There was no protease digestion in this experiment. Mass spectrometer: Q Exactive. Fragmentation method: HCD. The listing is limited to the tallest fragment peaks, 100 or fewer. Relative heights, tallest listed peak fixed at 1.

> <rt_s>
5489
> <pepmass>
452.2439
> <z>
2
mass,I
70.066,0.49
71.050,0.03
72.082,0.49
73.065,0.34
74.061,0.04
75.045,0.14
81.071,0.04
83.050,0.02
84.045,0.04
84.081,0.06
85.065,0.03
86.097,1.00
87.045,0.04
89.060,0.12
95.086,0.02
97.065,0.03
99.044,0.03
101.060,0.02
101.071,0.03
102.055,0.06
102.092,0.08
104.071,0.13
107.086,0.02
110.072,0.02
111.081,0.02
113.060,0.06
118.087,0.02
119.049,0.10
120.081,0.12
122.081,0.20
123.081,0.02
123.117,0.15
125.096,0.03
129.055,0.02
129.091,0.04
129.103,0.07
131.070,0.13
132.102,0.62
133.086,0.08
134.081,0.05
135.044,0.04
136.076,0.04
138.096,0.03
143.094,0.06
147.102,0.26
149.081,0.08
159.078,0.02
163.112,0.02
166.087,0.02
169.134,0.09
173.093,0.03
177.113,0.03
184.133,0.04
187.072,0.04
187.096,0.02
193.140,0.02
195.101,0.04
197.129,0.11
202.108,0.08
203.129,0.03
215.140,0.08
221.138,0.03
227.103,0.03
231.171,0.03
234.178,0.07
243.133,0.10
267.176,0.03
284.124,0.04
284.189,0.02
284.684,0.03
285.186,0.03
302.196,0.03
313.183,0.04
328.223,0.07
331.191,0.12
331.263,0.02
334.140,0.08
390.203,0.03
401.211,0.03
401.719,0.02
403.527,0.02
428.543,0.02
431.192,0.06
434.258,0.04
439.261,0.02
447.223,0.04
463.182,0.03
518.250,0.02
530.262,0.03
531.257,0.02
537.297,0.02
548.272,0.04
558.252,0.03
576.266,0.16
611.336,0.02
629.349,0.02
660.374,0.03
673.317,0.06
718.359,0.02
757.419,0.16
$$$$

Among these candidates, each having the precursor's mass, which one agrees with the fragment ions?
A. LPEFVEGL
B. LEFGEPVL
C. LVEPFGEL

The answer is B. b and y ions matched to peaks: 1 for A, 8 for B and 2 for C.

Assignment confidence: 99%
Peak identities:
- 132.102: y1
- 231.171: y2
- 328.223: y3
- 243.133: b2
- 390.203: b3
- 447.223: b4
- 576.266: b5
- 673.317: b6
- 558.252: b5-H2O
- 215.140: a2
- 548.272: a5
- 159.078: internal GE-CO
- 169.134: internal PV-CO
- 187.072: internal GE
- 197.129: internal PV
- 227.103: internal EP
- 284.124: internal GEP
- 334.140: internal EFG
- 431.192: internal FGEP
- 463.182: internal EFGE
- 70.066: imm P
- 72.082: imm V
- 84.045: imm E-H2O
- 86.097: imm L/I
- 102.055: imm E
- 120.081: imm F